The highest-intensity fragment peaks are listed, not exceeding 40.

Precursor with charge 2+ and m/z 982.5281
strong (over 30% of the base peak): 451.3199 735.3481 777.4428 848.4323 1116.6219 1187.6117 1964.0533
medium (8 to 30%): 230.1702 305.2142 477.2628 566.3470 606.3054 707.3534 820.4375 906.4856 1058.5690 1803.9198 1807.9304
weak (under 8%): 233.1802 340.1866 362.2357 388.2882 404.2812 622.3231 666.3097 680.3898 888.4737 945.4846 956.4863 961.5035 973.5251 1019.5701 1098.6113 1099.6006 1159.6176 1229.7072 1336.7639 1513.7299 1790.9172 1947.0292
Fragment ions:
- y1, 451.3199
- y2, 566.3470
- y3, 680.3898
- y4, 777.4428
- y5, 906.4856
- y6, 1019.5701
- y7, 1116.6219
- y8, 1229.7072
- b1, 362.2357
- b2, 477.2628
- b3, 606.3054
- b4, 735.3481
- b5, 848.4323
- b6, 945.4846
- b7, 1058.5690
- b8, 1187.6117
- b11, 1513.7299
- y5-H2O, 888.4737
- y7-H2O, 1098.6113
- y7-NH3, 1099.6006
- a4, 707.3534
- a5, 820.4375
- a8, 1159.6176
- prec-H2O++, 973.5251
- prec, 1964.0533
- internal EIP, 340.1866
- internal PLEPND, 666.3097
- cleaved tag, 305.2142
Interpretation: (+304.21)-GDEEIPLEPNDK(+304.21)
Certainty: 99%
PTMs: a TMTpro tag on the N-terminus and a TMTpro tag on K12
Matched intensity: 87%
Cleavages seen: 11 of 11
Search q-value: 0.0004
From protein: Titin (TTN, A0A9F5I8Y1)
Protein's organism: Python bivittatus

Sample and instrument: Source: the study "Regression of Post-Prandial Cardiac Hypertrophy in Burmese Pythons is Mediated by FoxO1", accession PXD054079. The sample derives from Python bivittatus. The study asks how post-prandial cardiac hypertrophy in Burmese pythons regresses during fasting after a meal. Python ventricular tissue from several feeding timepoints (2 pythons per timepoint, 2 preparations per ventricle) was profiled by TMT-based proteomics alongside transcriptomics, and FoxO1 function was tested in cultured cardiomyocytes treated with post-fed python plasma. The sample: material: heart ventricle tissue; mixed: pooled feeding timepoints (TMT multiplex). Peptides were generated by digestion with trypsin. The spectra were recorded on Q Exactive HF-X. Processing: isotope clusters collapsed and converted to charge 1; other peaks left as measured.